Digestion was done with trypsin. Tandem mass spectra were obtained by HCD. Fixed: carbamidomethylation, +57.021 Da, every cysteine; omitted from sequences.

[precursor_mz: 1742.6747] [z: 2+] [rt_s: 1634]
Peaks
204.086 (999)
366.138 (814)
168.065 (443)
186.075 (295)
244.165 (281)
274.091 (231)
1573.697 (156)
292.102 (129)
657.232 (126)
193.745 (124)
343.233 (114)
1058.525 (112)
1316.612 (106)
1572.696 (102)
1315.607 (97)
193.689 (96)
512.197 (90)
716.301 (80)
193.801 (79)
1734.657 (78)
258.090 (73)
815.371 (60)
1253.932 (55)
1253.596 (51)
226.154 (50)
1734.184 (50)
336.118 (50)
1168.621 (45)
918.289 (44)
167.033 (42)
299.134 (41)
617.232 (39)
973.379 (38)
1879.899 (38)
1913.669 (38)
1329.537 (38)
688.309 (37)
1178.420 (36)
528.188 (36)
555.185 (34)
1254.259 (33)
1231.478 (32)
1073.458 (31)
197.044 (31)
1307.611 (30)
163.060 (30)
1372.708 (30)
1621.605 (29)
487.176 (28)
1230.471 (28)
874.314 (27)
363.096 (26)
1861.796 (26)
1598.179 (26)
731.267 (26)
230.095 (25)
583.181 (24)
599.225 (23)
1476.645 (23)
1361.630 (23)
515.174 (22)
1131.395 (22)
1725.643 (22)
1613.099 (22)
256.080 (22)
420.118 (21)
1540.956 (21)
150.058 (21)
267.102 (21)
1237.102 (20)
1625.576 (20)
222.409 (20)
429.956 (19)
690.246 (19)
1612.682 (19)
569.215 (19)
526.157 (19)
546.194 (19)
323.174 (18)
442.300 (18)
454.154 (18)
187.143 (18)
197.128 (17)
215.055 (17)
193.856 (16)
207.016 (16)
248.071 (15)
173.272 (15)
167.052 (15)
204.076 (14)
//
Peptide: CSDGYYGDSTAGTSSDCQPCPCPGGSSCAVVPK
Estimated confidence: high
Mods: only the fixed ones; Chemical formula: C138H210N40O56S5; Mass error: -2.0 ppm; Matched intensity: 18%; Measured neutral mass: 3483.335 Da; Order not shown by the fragments: C1-S2, Y6-D8, S9-Q18, P19-C20, P21-C22, P23-A29, P32-K33
Matched peaks:
244.165  y(2) +PK
343.233  y(3) +V
442.300  y(4) +V
1058.525  y(11)
1315.607  y(13) +PC
1572.696  y(15) +PC
248.071  b(2) +CS
363.096  b(3) +D
420.118  b(4) +G
583.181  b(5) +Y
918.289  b(8) +YGD
226.154  y(2)-18
555.185  a(5)
1316.612  y(13)+i
1573.697  y(15)+i